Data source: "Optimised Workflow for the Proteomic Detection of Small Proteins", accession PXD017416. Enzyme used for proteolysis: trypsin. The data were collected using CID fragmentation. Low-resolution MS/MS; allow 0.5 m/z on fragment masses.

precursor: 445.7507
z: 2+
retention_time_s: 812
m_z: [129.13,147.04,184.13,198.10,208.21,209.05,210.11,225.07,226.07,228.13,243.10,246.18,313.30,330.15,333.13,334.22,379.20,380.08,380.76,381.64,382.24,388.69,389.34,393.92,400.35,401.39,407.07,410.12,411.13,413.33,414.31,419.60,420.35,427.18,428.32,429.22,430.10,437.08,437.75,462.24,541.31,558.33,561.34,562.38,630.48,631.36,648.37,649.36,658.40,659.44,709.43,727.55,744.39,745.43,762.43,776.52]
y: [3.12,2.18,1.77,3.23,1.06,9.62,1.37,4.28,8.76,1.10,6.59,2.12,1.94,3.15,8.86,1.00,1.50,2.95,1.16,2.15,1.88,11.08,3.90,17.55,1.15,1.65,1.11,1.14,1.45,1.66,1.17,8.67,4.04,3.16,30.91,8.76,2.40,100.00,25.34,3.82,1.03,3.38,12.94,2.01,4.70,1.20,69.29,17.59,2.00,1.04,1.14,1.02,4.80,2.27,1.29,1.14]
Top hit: NKSVESVK
Match probability: 99%
PTMs: none; Explained intensity: 64%; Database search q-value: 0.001; Order taken from the database: none
What each peak is: {"y_1": 147.04, "y_2": 246.18, "y_3": 333.13, "y_4": 462.24, "y_5": 561.34, "y_6": 648.37, "y_7++": 388.69, "b_2": 243.10, "b_3": 330.15, "b_5": 558.33, "b_7": 744.39, "y_1-H2O": 129.13, "y_6-H2O": 630.48, "b_2-H2O": 225.07, "b_2-NH3": 226.07, "parent-H2O++": 437.08, "y_5 13C": 562.38, "y_6 13C": 649.36, "b_7 13C": 745.43}